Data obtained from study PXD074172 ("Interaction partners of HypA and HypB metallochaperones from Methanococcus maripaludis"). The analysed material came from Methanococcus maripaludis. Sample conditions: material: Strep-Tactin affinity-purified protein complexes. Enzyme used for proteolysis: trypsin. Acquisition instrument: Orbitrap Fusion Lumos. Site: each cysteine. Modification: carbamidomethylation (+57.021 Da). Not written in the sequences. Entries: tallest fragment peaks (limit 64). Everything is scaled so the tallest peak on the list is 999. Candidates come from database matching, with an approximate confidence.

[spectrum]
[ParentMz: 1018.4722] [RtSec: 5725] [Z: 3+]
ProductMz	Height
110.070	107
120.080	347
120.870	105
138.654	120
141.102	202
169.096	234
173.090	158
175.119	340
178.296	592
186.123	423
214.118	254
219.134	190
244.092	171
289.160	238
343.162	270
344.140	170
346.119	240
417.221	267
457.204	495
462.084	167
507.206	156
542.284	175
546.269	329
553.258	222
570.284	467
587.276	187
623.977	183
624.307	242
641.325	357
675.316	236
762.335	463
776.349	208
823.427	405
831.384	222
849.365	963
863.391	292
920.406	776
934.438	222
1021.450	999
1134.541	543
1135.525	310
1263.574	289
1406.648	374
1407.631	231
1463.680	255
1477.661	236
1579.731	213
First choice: NVQDIASISEEFAATAE(me)ELTASSEEQNR
P(correct): 85%
Other candidates: another sequence or form (confidence 15%)
Theoretical neutral mass: 3052.4109 Da
Bond coverage: 18 of 27
Identified fragments: 175.119 is y1 | 289.160 is y2 | 417.221 is y3 | 546.269 is y4 | 675.316 is y5 | 762.335 is y6 | 849.365 is y7 | 920.406 is y8 | 1021.450 is y9 | 1134.541 is y10 | 1263.574 is y11 | 1406.648 is y12 | 1477.661 is y13 | 934.438 is y17 2+ | 214.118 is b2 | 457.204 is b4 | 570.284 is b5 | 641.325 is b6 | 553.258 is b5-NH3 | 624.307 is b6-NH3 | 823.427 is b8-H2O | 186.123 is a2 | 244.092 is int QD | 343.162 is int VQD | 120.080 is immonium F